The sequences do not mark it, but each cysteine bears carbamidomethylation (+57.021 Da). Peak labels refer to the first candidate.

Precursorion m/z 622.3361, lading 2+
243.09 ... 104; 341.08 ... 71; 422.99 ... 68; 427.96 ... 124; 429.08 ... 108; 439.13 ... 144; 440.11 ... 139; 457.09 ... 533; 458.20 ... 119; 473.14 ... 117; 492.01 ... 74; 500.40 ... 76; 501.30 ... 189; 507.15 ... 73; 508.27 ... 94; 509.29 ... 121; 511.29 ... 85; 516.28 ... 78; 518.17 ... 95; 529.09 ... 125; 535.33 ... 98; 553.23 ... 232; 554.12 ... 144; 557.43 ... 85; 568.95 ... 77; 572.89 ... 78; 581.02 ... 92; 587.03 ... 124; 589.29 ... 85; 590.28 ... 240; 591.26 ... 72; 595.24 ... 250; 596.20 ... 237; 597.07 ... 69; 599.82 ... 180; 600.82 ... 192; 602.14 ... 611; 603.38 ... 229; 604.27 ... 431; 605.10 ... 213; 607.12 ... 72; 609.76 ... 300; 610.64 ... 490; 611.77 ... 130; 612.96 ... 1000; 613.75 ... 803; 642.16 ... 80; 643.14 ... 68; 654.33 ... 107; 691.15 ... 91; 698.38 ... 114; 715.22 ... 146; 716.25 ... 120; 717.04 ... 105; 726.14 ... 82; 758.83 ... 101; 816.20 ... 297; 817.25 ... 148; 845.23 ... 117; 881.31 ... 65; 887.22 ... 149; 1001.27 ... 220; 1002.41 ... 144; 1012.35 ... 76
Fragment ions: 473.14 y4, 602.14 y5, 715.22 y6, 816.20 y7, 887.22 y8, 1001.27 y9, 501.30 y9²⁺, 427.96 b4, 529.09 b5, 642.16 b6, 1012.35 b9, 492.01 y9-H2O²⁺, 881.31 b8-H2O, 612.96 p-H2O²⁺, 817.25 y7 iso1, 1002.41 y9 iso1
Best match: LENATLEQLGR - 0.99
Calculated monoisotopic mass: 1242.6568 Da; Share of listed intensity explained: 32%; Cleavages seen: 7 of 10; Neutral mass: 1242.658 Da; Residues whose order the peaks leave open: L1-E2, Q8-L9, G10-R11

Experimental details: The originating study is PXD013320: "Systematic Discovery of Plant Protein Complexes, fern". The sample was sourced from Ceratopteris richardii. The sample: run type: fraction series; material: frond extract; extract: native extract, size exclusion chromatography. Proteolysis: trypsin. Spectra were acquired on Orbitrap Fusion. The fragment scans are low resolution (about ±0.5 m/z).